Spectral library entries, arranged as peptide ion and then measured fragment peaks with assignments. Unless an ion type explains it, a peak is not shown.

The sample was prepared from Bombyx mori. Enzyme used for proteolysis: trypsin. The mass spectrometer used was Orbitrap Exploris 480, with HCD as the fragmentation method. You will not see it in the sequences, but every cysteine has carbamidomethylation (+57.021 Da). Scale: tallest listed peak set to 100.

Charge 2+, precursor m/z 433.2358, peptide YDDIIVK
(129.102, 13) = y1-H2O;
(130.087, 9) = y1-NH3;
(136.076, 100) = imm. Y;
(147.113, 16) = y1;
(201.124, 6) = internal DI-CO;
(229.118, 5) = internal DI;
(231.061, 2) = internal DD;
(246.182, 12) = y2;
(251.103, 5) = a2;
(279.099, 3) = b2;
(342.204, 5) = internal DII;
(344.146, 17) = internal DDI;
(359.266, 6) = y3;
(394.125, 5) = b3;
(457.230, 6) = internal DDII;
(472.351, 3) = y4;
(587.376, 7) = y5;
(702.406, 11) = y6
ID confidence: 0.99

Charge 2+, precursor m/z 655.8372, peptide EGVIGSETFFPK
(147.113, 52) = y1;
(159.077, 7) = a2;
(169.061, 30) = b2-H2O;
(171.113, 17) = internal IG;
(187.072, 82) = b2;
(226.155, 11) = y2-H2O;
(244.166, 74) = y2;
(245.128, 7) = internal FP;
(258.146, 15) = a3;
(268.130, 14) = b3-H2O;
(286.140, 49) = b3;
(391.236, 27) = y3;
(538.307, 7) = y4;
(639.355, 10) = y5;
(768.396, 8) = y6;
(855.427, 20) = y7;
(894.444, 9) = y8-H2O;
(912.449, 100) = y8;
(1025.533, 41) = y9
ID confidence: 0.99

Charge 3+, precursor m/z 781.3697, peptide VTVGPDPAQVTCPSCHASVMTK
(169.098, 15) = internal PA;
(173.129, 84) = a2;
(183.113, 62) = b2-H2O;
(185.092, 11) = internal PS;
(201.124, 81) = b2;
(213.087, 41) = internal PD;
(248.161, 25) = y2;
(258.146, 20) = internal TVG;
(270.109, 61) = internal GPD;
(282.182, 36) = b3-H2O;
(297.157, 57) = internal PAQ;
(357.215, 17) = b4;
(369.177, 21) = internal VGPD;
(379.202, 31) = y3;
(396.225, 23) = internal PAQV;
(497.276, 9) = internal PAQVT;
(509.236, 14) = internal PDPAQ;
(559.263, 24) = y10^2;
(565.304, 19) = y5;
(608.304, 9) = internal PDPAQV;
(636.342, 18) = y6;
(639.280, 18) = y11^2;
(681.644, 16) = y19^3;
(689.801, 23) = y12^2;
(739.333, 24) = y13^2;
(773.402, 15) = y7;
(794.858, 17) = y14-NH3^2;
(803.366, 13) = y14^2;
(838.883, 12) = y15^2;
(878.904, 12) = y16-NH3^2;
(887.411, 96) = y16^2;
(933.437, 9) = y8;
(944.922, 11) = y17^2;
(993.451, 22) = y18^2;
(1021.963, 31) = y19^2;
(1117.516, 100) = y10;
(1277.545, 35) = y11;
(1378.598, 73) = y12;
(1477.660, 33) = y13;
(1605.717, 9) = y14
ID confidence: 0.99

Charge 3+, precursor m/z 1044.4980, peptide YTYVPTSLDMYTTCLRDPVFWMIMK
(235.144, 31) = internal YV-CO;
(237.124, 28) = a2;
(247.108, 54) = b2-H2O;
(263.139, 5) = internal YV;
(265.119, 40) = b2;
(268.130, 10) = internal PTS-H2O;
(278.154, 20) = y2;
(286.140, 6) = internal PTS;
(318.128, 4) = internal WM;
(334.156, 5) = internal FW;
(364.187, 6) = internal TYV;
(391.239, 14) = y3;
(410.172, 100) = b3-H2O;
(428.183, 30) = b3;
(465.195, 3) = internal FWM;
(499.257, 15) = a4;
(514.253, 15) = internal PTSLD;
(522.279, 13) = y4;
(527.251, 6) = b4;
(645.294, 5) = internal PTSLDM;
(661.320, 4) = internal PVFWM;
(708.360, 10) = y5;
(855.428, 8) = y6;
(980.979, 3) = y15^2;
(1046.503, 6) = y16^2;
(1051.548, 16) = y8;
(1104.019, 5) = y17^2;
(1160.566, 4) = y18^2;
(1204.068, 8) = y19^2;
(1254.594, 5) = y20^2;
(1294.618, 5) = y21-NH3^2;
(1303.127, 53) = y21^2;
(1352.647, 3) = y22^2;
(1696.842, 3) = y13;
(1797.894, 6) = y14;
(1960.963, 4) = y15;
(2092.000, 3) = y16
ID confidence: 0.99

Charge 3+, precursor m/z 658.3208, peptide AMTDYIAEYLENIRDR
(175.091, 77) = a2;
(175.120, 34) = y1;
(185.129, 3) = internal IA;
(189.087, 3) = internal TD-CO;
(201.088, 4) = internal AE;
(203.086, 33) = b2;
(217.082, 12) = internal TD;
(233.097, 4) = internal MT;
(249.160, 9) = internal YI-CO;
(251.104, 4) = internal DY-CO;
(277.156, 5) = internal YI;
(279.099, 5) = internal DY;
(290.147, 5) = y2;
(304.133, 5) = b3;
(337.191, 4) = y5^2;
(348.122, 3) = internal MTD;
(362.134, 3) = internal TDY-H2O;
(364.152, 3) = internal AEY;
(380.146, 17) = internal TDY;
(392.184, 2) = internal DYI;
(401.147, 3) = b4-H2O;
(419.160, 3) = b4;
(429.221, 3) = y3-NH3;
(458.255, 4) = y7^2;
(477.237, 2) = internal YIAE;
(539.786, 18) = y8^2;
(604.310, 12) = y9^2;
(639.828, 69) = y10^2;
(656.351, 5) = y5-NH3;
(673.378, 5) = y5;
(696.369, 50) = y11^2;
(769.389, 3) = y12-NH3^2;
(777.902, 64) = y12^2;
(785.392, 7) = y6-NH3;
(802.417, 3) = y6;
(835.415, 39) = y13^2;
(876.932, 6) = y14-H2O^2;
(885.941, 100) = y14^2;
(898.483, 6) = y7-NH3;
(942.456, 3) = y15-H2O^2;
(951.459, 5) = y15^2;
(1061.545, 7) = y8-NH3;
(1078.570, 2) = y8;
(1190.593, 6) = y9-NH3;
(1261.624, 9) = y10-NH3;
(1278.651, 5) = y10
ID confidence: 0.99